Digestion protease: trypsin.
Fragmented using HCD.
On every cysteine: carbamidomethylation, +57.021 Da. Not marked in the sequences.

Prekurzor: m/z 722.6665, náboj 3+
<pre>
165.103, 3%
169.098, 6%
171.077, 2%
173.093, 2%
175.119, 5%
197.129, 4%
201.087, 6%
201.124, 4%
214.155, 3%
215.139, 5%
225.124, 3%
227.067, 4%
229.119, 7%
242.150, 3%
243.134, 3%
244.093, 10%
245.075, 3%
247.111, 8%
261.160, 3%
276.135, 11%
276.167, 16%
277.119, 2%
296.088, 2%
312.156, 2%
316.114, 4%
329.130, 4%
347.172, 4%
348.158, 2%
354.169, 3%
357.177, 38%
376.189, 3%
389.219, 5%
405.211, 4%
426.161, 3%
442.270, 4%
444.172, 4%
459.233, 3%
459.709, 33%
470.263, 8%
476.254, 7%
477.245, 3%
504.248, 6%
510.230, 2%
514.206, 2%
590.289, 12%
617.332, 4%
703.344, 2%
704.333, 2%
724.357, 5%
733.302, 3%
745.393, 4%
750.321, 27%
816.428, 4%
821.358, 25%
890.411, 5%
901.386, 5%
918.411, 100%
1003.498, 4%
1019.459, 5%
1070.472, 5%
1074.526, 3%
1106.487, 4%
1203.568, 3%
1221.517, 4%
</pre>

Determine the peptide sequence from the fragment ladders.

With m/z 722.6665 and charge 3+, the precursor has a neutral mass of 2164.978 Da.

y ladder as read from the C-terminus, with water plus a proton (19.018) as the base:
y1 175.119: +156.101 = R
y2 276.167: +101.048 = T
y3 405.211: +129.044 = E
y5 590.289: +185.078 = a gap that may be A + N, or G + Q (this step gives no order)
y6 750.321: +160.032 = C(+57.02)
y7 821.358: +71.037 = A
y8 918.411: +97.053 = P
y9 1019.459: +101.048 = T
y10 1106.487: +87.028 = S
y11 1221.517: +115.030 = D
From the final y ion to the whole peptide (MH+): 944.47 = a stretch of undetermined residues

b ions, from the N-terminus, starting at a proton (1.007):
b2 229.119: +228.112 = a gap that may be D + L/I, or E + V, or M + P (this step gives no order)
b3 357.177: +128.058 = Q
b4 470.263: +113.086 = L/I
b5 617.332: +147.069 = F
b6 745.393: +128.061 = Q
b7 816.428: +71.035 = A

b 816.428 plus y 1221.517 differs from the neutral mass plus two protons by 129.05 = E

The steps fix [gap 228.112]QLFQAEDSTPAC[gap 185.078]ETR, where a mass stands for residues that they leave open. I and L are not distinguished.

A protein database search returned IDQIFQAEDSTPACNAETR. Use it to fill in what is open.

The gap of 228.112 is ID, calculated 228.111.
The gap of 185.078 is NA, calculated 185.080.
Calculated mass 2164.970 Da; observed 2164.978 Da.

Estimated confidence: confident, 99%
Fragment matches:
169.098: int. PA
173.093: int. AE-CO
175.119: y1
201.087: int. AE
201.124: a2
214.155: int. QI-CO
227.067: int. ED-H2O
229.119: b2
242.150: int. QI
244.093: int. DQ
245.075: int. ED
261.160: int. IF
276.135: int. FQ
276.167: y2
316.114: int. AED
329.130: int. PAC
347.172: int. FQA
357.177: b3
389.219: int. QIF
405.211: y3
442.270: a4
444.172: int. QAED
459.709: y8 2+
470.263: b4
504.248: int. DQIF
510.230: y9 2+
514.206: int. PACNA
590.289: y5
617.332: b5
745.393: b6
750.321: y6
816.428: b7
821.358: y7
901.386: y8-NH3
918.411: y8
1019.459: y9
1106.487: y10
1221.517: y11